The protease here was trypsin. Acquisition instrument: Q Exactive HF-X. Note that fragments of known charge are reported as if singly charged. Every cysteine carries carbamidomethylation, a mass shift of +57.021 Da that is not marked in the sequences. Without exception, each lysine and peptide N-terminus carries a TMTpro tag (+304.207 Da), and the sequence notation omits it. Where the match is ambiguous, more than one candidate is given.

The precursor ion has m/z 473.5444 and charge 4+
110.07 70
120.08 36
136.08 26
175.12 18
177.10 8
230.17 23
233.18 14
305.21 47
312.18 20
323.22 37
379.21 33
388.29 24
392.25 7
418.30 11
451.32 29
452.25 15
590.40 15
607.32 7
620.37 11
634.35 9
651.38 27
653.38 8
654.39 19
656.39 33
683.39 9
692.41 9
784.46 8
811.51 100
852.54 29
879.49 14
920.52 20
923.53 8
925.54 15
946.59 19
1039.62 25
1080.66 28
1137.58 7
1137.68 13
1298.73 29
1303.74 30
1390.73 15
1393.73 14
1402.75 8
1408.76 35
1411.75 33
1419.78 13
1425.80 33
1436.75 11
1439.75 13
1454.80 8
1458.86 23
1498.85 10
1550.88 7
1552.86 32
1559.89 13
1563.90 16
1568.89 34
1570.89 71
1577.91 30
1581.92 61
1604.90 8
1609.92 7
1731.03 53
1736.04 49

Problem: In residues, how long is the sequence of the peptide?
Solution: It has 8 residues.

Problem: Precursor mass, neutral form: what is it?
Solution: Mass (neutral) 1890.148 Da, computed as (m/z − 1.00728) × 4.

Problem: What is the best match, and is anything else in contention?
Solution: {"KDLDGFRK": "fairly confident"}

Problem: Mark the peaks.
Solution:
imm F	120.08
tag ion	305.21
y1	451.32
y2-17	590.40
y4	811.51
b2	852.54
y6	1039.62
b4	1080.66
b5	1137.68